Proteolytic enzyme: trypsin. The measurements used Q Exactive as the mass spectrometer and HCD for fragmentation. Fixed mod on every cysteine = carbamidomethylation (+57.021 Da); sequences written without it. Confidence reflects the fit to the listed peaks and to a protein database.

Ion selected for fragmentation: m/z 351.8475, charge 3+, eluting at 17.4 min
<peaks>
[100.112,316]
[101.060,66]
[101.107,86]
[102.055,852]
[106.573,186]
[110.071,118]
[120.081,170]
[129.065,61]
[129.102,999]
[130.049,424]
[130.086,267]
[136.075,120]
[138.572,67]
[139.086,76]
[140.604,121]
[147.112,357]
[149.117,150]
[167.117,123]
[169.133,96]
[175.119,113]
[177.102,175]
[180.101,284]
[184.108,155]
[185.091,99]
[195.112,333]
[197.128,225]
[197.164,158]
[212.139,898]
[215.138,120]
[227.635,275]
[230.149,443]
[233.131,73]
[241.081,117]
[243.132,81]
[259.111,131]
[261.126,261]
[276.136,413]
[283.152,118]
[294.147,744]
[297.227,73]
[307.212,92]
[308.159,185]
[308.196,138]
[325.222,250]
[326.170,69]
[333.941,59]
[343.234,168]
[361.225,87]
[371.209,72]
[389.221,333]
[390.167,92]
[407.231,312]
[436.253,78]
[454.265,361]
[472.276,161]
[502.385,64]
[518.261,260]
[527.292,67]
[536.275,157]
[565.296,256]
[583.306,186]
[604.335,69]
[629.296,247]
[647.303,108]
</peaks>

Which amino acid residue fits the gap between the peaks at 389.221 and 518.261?
The spacing of 129.040 matches glutamate (E), whose residue mass is 129.043.

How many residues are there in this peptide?
The peptide has 8 residues.

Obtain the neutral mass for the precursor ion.
Result 1052.521 Da; calc: (m/z − 1.00728) × 3.

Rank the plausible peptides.
  KM(ox)LEEIM(ox)K, 99%

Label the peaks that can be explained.
129.102 is y1-18 | 212.139 is b2-64 | 102.055 is immonium E | 294.147 is y2 | 230.149 is y2-64 | 276.136 is b2 | 454.265 is b4-64 | 147.112 is y1 | 195.112 is b3^2 | 389.221 is b3 | 407.231 is y3 | 130.086 is y1-17 | 518.261 is b4 | 325.222 is b3-64 | 629.296 is b5-18 | 583.306 is b5-64 | 343.234 is y3-64 | 472.276 is y4-64 | 536.275 is y4 | 259.111 is b2-17 | 647.303 is b5 | 390.167 is internal M(ox)LE | 361.225 is a3 | 101.107 is a1 | 371.209 is b3-18 | 138.572 is b2^2

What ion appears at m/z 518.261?
The ion at m/z 518.261 is b4, corresponding to the first 4 residues (KMLE), charge 1+.

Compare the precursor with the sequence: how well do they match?
Theory gives m/z 351.8488; the error is then -3.7 ppm.

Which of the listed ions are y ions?
y1, y2, y3 and y4.